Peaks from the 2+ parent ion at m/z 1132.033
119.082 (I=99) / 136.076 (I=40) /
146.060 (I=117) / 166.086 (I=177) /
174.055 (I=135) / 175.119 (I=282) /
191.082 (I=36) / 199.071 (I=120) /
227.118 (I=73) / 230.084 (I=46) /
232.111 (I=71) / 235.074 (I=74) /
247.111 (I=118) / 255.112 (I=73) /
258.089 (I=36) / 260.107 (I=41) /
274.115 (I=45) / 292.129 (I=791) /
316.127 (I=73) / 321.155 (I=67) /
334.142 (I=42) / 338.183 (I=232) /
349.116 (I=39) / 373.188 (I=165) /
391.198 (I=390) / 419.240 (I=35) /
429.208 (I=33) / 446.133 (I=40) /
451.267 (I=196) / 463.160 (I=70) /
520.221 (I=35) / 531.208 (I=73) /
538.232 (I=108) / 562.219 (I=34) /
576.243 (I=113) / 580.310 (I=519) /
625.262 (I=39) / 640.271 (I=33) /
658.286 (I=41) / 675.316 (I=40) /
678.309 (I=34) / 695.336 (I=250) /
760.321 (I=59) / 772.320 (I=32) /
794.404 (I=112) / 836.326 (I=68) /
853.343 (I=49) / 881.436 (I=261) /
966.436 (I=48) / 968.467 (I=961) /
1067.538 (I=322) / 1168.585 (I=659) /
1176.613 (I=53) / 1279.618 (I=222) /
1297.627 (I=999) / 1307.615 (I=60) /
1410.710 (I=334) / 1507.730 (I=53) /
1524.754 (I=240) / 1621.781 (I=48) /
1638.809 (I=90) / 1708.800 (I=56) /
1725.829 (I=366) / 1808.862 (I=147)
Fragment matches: 175.119 y(1) | 338.183 y(2) | 451.267 y(3) | 580.310 y(4) | 695.336 y(5) | 794.404 y(6) | 881.436 y(7) | 968.467 y(8) | 1067.538 y(9) | 1168.585 y(10) | 1297.627 y(11) | 1410.710 y(12) | 1524.754 y(13) | 1638.809 y(14) | 1725.829 y(15) | 292.129 b(2) | 391.198 b(3) | 538.232 b(4) | 625.262 b(5) | 966.436 b(8) | 321.155 y(2)-NH3 | 678.309 y(5)-NH3 | 1279.618 y(11)-H2O | 1507.730 y(13)-NH3 | 1621.781 y(14)-NH3 | 1708.800 y(15)-NH3 | 1808.862 y(16)-CH4SO | 274.115 b(2)-H2O | 373.188 b(3)-H2O | 520.221 b(4)-H2O | 836.326 b(7)-NH3 | 235.074 internal M[Oxidation]S | 247.111 internal VM[Oxidation] | 316.127 internal SNN | 334.142 internal VM[Oxidation]S | 349.116 internal M[Oxidation]SN | 429.208 internal SNNI | 463.160 internal M[Oxidation]SNN | 136.076 imm. Y
Likeliest peptide: TW[Trp->Kynurenin]VM[Oxidation]SNNIETVSSVDEIYR, very likely, 90%
Mods: oxidation to kynurenine on W2 and oxidation on M4
Formula: C96H151N25O36S
Calculated mass: 2262.0474 Da
Explained intensity: 84%
From protein: COP9 signalosome complex subunit 5 (LOC118267055, A0A2H1WVA7)
Neutral mass: 2262.051 Da
Residues whose order the peaks leave open: T1-W2

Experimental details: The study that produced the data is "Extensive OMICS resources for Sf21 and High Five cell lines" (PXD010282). Organisms in this study: Spodoptera frugiperda and Trichoplusia ni. Sample conditions: strain: Sf21; material: cells; extract: tryptic peptides, high pH reversed-phase prefractionated; method: MaxQuant Andromeda peak list, HCD FTMS. The protease here was trypsin. The software merged each recognised isotope cluster into one peak at charge 1.